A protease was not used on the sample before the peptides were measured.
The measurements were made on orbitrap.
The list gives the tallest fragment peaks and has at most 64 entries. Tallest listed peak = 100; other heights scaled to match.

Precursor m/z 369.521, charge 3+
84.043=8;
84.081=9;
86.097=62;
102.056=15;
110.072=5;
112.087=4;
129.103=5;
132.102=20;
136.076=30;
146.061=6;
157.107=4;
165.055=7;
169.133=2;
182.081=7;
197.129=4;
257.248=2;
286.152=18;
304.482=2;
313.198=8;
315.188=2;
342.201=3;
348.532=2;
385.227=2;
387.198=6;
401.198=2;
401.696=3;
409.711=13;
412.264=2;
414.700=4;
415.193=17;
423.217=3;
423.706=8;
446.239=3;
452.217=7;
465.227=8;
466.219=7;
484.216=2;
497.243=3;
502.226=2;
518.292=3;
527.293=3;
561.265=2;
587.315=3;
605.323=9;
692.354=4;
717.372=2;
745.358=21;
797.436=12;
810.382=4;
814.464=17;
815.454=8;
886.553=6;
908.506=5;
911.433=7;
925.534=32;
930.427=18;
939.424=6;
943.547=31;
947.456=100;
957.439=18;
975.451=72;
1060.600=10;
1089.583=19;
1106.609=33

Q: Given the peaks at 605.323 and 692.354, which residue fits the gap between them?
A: The separation is 87.031, consistent with serine (S) at residue mass 87.032.

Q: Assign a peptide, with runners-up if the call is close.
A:
* REESSRTEI (prob. 99%)

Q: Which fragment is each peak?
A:
a8	947.456
b8	975.451
imm(L/I)	86.097
b6	745.358
y1	132.102
b8-H2O	957.439
b2	286.152
b3	415.193
imm(E)	102.056
y5	605.323
b7^2	423.706
imm(E-H2O)	84.043
a3	387.198
y6	692.354
imm(R-NH3)	112.087
b7-H2O^2	414.700
y5-H2O	587.315
y4	518.292
b4	502.226
b4-H2O	484.216

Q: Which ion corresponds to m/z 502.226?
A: The peak at m/z 502.226 is assigned to b4, which represents the first 4 residues (REES), charge 1+.

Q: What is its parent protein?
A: Zinc finger CCCH domain-containing protein 13 (ZC3H13, Q5T200), residues 535 to 543.

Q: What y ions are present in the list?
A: y1, y4, y5 and y6.